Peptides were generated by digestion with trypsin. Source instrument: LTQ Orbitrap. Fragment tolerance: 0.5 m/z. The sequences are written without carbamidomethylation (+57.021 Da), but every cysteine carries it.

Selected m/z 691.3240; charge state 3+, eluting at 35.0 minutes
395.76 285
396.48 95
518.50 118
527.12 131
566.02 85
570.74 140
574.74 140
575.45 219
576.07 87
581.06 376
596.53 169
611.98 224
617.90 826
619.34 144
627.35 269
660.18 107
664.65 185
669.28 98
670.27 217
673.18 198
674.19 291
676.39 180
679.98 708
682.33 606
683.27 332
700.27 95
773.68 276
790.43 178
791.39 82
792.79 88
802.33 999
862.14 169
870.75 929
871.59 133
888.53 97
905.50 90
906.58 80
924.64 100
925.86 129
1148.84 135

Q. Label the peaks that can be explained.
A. 619.34 -> y5+ | 676.39 -> y6+ | 790.43 -> y7+ | 395.76 -> y7++ | 905.50 -> y8+ | 664.65 -> y12++ | 700.27 -> y13++ | 773.68 -> y14++ | 802.33 -> y15++ | 870.75 -> y16++ | 581.06 -> y16+++ | 674.19 -> b6+ | 611.98 -> y11-H2O++ | 575.45 -> b11-H2O++ | 527.12 -> b5+ or y9++ | 791.39 -> y7+ M+1

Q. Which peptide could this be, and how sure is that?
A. GFQHGFASSTFDNGTSQKR
Match probability: 0.99

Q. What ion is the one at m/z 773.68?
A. m/z 773.68 is identified as y14++, representing the last 14 residues (FASSTFDNGTSQKR), charge 2+.

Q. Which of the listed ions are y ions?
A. y5, y6, y7, y8, y12, y13, y14, y15 and y16.

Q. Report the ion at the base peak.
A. m/z 802.33 is due to y15++, that is, the last 15 residues (GFASSTFDNGTSQKR), charge 2+.